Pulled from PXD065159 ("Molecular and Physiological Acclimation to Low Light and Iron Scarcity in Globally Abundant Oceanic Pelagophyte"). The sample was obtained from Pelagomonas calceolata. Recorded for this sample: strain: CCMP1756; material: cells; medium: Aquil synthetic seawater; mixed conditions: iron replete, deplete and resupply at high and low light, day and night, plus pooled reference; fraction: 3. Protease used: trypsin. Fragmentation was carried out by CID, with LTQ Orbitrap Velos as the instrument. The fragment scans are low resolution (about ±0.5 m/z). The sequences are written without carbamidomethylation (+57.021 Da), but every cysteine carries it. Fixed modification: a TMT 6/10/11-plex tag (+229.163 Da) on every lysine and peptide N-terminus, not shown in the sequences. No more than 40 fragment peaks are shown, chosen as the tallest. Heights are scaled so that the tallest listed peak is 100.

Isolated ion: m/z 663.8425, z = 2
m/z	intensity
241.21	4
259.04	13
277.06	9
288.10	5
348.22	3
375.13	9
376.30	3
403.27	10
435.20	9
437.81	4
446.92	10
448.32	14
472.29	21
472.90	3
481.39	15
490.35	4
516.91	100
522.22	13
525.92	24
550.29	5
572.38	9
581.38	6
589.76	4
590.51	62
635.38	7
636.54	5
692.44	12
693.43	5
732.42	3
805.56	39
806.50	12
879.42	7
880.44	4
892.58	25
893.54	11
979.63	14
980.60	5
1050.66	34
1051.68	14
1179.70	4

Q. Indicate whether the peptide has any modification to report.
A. No, nothing to report.

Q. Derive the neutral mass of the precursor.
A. By the relation M = (m/z − 1.00728) × 2, M is 1325.670 Da.

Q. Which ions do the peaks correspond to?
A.
  277.06 y_2
  348.22 y_3
  435.20 y_4
  522.22 y_5
  635.38 y_6
  879.42 y_8
  448.32 b_2
  692.44 b_4
  805.56 b_5
  892.58 b_6
  979.63 b_7
  1050.66 b_8
  1179.70 b_9
  259.04 y_2-H2O
  693.43 b_4 isotope
  806.50 b_5 isotope
  880.44 y_8 isotope
  893.54 b_6 isotope
  980.60 b_7 isotope
  1051.68 b_8 isotope

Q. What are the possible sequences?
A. AFPFLSSAEE, 0.99

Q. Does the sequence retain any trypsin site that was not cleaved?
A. None were missed.